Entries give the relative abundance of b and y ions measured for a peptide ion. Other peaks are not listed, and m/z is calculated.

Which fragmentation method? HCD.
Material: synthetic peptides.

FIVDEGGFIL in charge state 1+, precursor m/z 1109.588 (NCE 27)
245.186 5 y2
261.160 53 b2
360.228 15 b3
392.254 3 y3
475.255 27 b4
604.298 23 b5
635.340 9 y6
661.319 13 b6
718.341 86 b7
750.367 10 y7
849.435 10 y8
865.409 100 b8
978.493 24 b9

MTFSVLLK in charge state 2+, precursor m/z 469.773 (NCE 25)
147.113 4 y1
233.095 34 b2
260.197 5 y2
353.729 3 y6^2
373.281 5 y3
404.252 4 y7^2
472.349 4 y4
559.381 20 y5
706.450 100 y6
807.497 71 y7

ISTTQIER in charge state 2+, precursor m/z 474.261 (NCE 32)
175.119 17 y1
201.123 19 b2
273.156 1 y4^2
304.162 9 y2
323.680 4 y5^2
417.246 21 y3
531.277 1 b5
545.304 28 y4
646.352 38 y5
747.400 74 y6
834.432 100 y7

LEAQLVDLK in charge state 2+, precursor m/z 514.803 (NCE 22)
147.113 4 y1
243.134 70 b2
260.197 16 y2
314.171 10 b3
375.224 11 y3
393.740 6 y7^2
442.230 6 b4
458.261 2 y8^2
474.292 11 y4
555.314 5 b5
587.376 15 y5
654.382 4 b6
715.435 13 y6
769.409 8 b7
786.472 100 y7
882.493 1 b8
915.515 15 y8

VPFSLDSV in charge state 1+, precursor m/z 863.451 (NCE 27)
197.128 34 b2
205.118 4 y2
320.145 8 y3
344.197 34 b3
431.229 45 b4
433.229 2 y4
520.261 14 y5
544.313 33 b5
659.340 100 b6
667.330 7 y6
746.372 41 b7
764.383 91 y7